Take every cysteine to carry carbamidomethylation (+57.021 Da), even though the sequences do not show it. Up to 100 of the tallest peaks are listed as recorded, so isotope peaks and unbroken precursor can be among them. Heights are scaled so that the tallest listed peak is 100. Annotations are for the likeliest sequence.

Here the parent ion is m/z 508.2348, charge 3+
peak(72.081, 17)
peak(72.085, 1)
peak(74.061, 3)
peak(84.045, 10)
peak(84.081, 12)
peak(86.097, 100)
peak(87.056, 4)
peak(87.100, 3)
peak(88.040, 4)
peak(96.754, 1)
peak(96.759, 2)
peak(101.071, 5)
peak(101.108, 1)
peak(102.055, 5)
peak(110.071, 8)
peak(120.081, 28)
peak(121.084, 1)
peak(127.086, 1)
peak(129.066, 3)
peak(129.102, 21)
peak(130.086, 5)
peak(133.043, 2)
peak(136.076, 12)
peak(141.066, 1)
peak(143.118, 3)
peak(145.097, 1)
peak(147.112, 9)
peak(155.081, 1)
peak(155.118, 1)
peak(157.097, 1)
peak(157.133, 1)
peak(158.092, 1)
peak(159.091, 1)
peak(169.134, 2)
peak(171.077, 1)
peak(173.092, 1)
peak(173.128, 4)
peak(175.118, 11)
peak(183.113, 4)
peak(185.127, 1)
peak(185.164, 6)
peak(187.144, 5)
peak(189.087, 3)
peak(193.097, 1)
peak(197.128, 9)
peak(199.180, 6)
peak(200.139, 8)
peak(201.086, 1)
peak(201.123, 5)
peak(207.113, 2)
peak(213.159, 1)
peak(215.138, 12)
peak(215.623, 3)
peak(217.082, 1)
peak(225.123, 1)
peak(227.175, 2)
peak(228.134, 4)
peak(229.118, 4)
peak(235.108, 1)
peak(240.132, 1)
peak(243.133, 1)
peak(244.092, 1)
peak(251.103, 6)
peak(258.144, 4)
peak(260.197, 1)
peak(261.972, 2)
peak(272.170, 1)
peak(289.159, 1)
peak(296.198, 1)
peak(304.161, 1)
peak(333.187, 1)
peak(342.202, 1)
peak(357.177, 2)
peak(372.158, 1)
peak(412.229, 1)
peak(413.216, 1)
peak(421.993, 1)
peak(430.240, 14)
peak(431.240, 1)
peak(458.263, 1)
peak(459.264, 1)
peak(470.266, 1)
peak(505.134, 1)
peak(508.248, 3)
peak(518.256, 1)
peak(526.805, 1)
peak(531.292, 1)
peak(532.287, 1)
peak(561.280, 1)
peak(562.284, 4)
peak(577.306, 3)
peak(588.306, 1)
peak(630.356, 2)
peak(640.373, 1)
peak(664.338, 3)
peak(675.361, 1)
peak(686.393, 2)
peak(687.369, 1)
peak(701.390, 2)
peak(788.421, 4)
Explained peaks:
y_1: 175.118
y_3: 333.187
y_4: 430.240
y_4(2+): 215.623
y_5: 577.306
y_5(2+): 289.159
y_6: 664.338
b_2: 227.175
y_1-17: 158.092
y_4-18: 412.229
y_4-17: 413.216
y_4-17(2+): 207.113
a_2: 199.180
int(SF): 235.108
int(DQ): 244.092
int(CDND): 505.134
imm. Q-17: 84.045
imm. L/I: 86.097
imm. N: 87.056
imm. D: 88.040
imm. Q: 101.071
imm. F: 120.081
imm. C(cam): 133.043
imm. L/I+i: 87.100
imm. F+i: 121.084
y_4+i: 431.240
Plausible peptides:
#1 IICDNDQSFPSAR (good, 95%)
PTMs: only the fixed ones
Formula: C63H99N19O23S
Intensity explained: 47%
Backbone bonds with an ion: 6 of 12
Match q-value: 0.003
From protein: 6-phosphogluconolactonase (TRIADDRAFT_23609, B3RVC2)

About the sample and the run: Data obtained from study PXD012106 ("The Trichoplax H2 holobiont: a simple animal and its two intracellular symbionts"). Species sampled: Trichoplax sp. H2. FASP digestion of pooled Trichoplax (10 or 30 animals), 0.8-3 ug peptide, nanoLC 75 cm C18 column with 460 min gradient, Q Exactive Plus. Sample details: material: whole animals. For digestion, trypsin was used. Fragmented by HCD.